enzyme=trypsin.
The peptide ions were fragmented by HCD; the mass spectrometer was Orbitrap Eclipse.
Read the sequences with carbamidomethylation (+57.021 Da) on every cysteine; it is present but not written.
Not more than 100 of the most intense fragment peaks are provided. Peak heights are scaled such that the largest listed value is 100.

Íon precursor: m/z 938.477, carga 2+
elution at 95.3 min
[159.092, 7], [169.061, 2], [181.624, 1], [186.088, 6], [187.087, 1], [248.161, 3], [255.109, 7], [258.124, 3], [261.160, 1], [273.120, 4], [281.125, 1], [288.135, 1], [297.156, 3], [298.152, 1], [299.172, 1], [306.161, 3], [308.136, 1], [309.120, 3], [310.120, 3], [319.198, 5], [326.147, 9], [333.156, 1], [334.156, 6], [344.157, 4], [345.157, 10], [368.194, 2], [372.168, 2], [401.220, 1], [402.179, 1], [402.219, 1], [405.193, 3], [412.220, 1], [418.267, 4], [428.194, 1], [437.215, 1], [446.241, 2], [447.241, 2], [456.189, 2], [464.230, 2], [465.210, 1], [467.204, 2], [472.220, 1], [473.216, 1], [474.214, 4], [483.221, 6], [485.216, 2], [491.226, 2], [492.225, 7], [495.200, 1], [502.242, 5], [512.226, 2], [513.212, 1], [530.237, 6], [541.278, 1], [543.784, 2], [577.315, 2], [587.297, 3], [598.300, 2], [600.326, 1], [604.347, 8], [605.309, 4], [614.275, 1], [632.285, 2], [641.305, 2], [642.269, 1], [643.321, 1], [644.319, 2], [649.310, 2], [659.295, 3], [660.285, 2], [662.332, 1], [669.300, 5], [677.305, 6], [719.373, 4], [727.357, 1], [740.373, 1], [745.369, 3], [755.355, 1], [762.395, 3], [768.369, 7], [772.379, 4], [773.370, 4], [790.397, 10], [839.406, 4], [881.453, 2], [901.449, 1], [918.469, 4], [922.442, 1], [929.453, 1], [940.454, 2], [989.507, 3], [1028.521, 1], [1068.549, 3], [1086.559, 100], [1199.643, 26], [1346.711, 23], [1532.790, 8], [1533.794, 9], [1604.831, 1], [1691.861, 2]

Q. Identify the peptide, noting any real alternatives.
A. GQSAWFLPAQADWVATK
Estimated probability: 99%

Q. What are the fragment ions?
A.
1086.559 → y10
1199.643 → y11
1346.711 → y12
345.157 → SAW internal
790.397 → b7
1533.794 → y13 M+1
326.147 → b4-H2O
1532.790 → y13
604.347 → y5
255.109 → b3-H2O
492.225 → SAWF internal
159.092 → W immonium
483.221 → PAQAD internal
530.237 → b5
186.088 → b2
677.305 → b6
334.156 → WF internal
319.198 → y3
669.300 → PAQADW internal
502.242 → a5
273.120 → b3
719.373 → y6
344.157 → b4
773.370 → b7-NH3
772.379 → b7-H2O
418.267 → y4
918.469 → y8
297.156 → PAQ internal
762.395 → a7
989.507 → y9
405.193 → AWF internal
1068.549 → y10-H2O
306.161 → WF-CO internal
258.124 → AW internal
659.295 → b6-H2O
248.161 → y2
368.194 → PAQA internal
543.784 → y10++
447.241 → WFL internal
649.310 → a6
660.285 → b6-NH3
512.226 → b5-H2O
169.061 → b2-NH3
600.326 → y11++
513.212 → b5-NH3
901.449 → y8-NH3
261.160 → FL internal
472.220 → ADWV internal
473.216 → QSAW internal

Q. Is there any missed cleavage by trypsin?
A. Missed cleavages: none.

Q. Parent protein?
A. Amino acid transporter heavy chain SLC3A2 (A0A8C2QQ95), residues 248 to 264 (shared; other genes: 3).

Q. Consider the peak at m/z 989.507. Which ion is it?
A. You are looking at y9 at m/z 989.507, which corresponds to the last 9 residues (AQADWVATK), charge 1+.

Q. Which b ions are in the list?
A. b2, b3, b4, b5, b6 and b7.